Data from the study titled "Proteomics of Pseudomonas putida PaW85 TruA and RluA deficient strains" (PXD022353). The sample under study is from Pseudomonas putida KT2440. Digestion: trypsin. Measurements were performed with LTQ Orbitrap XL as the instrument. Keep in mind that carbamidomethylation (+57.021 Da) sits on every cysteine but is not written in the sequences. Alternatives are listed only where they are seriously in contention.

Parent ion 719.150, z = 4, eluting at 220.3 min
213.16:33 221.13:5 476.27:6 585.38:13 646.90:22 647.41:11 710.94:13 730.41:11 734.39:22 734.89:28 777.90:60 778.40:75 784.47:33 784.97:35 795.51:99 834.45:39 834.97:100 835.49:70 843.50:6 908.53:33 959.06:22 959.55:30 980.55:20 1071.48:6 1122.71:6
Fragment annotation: y7 795.51 | y14^2 iso1 784.97 | y14^2 784.47 | b2 213.16 | y16^2 908.53 | y17^2 iso1 959.55 | y12^2 646.90 | y17^2 959.06 | y5 585.38 | y13^2 710.94 | y10 1122.71
Peptide call: VLSVTEAEQTFTFQGIQAKPLPSLLR, probability 90%
Modifications: none
Elemental formula: C131H213N33O39
Calculated mass: 2872.5698 Da
Intensity explained: 42%
Backbone bonds with an ion: 9 of 25
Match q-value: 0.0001
Taxon: Pseudomonas putida
Observed mass: 2872.571 Da